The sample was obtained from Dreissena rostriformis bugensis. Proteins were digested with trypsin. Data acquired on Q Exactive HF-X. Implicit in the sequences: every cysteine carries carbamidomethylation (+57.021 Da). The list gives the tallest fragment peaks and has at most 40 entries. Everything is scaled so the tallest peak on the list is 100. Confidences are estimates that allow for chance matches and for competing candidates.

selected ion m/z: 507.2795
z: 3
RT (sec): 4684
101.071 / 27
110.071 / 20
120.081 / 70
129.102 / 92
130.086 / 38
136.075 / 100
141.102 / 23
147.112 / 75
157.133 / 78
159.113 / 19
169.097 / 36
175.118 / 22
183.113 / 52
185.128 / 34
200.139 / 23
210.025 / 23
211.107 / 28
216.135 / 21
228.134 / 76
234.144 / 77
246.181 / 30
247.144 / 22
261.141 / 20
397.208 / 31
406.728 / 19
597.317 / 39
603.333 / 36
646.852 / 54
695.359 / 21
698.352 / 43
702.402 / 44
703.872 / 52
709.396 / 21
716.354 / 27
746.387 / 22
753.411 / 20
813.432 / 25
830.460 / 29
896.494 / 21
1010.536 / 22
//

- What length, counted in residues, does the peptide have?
  13 residues in total.

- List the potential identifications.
  LNVLRPEPGFYSK (firm)

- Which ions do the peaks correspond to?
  {"136.075": "Imm-Y", "129.102": "y1-H2O", "234.144": "y2", "228.134": "b2", "147.112": "y1", "120.081": "Imm-F", "646.852": "y11++", "703.872": "y12++", "698.352": "y6", "597.317": "y10++", "130.086": "y1-NH3", "397.208": "y3", "211.107": "b2-NH3", "200.139": "a2", "216.135": "y2-H2O", "695.359": "y12-NH3++"}

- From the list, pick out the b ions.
  b2.

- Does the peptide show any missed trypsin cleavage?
  No, none.

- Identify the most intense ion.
  The ion Imm-Y gives the peak at m/z 136.075; it corresponds to the immonium ion of tyrosine.